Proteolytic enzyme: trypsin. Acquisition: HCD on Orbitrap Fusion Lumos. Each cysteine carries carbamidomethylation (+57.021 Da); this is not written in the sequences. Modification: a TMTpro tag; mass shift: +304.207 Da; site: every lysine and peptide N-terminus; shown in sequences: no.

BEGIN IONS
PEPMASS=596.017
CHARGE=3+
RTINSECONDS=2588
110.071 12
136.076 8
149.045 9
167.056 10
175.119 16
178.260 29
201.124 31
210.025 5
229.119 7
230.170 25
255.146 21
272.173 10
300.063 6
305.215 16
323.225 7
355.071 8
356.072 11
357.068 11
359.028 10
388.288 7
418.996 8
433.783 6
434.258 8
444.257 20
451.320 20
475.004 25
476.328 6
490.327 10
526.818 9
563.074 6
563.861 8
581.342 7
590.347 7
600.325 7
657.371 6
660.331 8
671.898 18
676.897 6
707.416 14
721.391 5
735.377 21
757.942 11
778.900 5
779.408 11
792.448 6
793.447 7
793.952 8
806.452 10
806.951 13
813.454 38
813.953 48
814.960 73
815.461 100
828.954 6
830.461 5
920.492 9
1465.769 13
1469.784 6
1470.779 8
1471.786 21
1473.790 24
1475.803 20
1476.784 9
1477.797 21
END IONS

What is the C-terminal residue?
Arginine (R).

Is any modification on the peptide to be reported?
The answer is no.

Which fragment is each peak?
  175.119 y1
  272.173 y2
  444.257 y4
  660.331 y6
  920.492 y8
  676.897 y9 2+
  434.258 b1
  433.783 b2 2+
  490.327 b3 2+
  563.861 b4 2+
  671.898 b6 2+
  707.416 b7 2+
  757.942 b8 2+
  255.146 y2-NH3
  590.347 parent-NH3 3+
  305.215 whole tag

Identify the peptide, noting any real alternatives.
EKIFSEATPR
How sure: 99%

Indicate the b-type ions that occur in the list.
b1, b2, b3, b4, b6, b7 and b8.

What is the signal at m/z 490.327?
Peak at m/z 490.327, assigned b3 2+: the first 3 residues (EKI), charge 2+.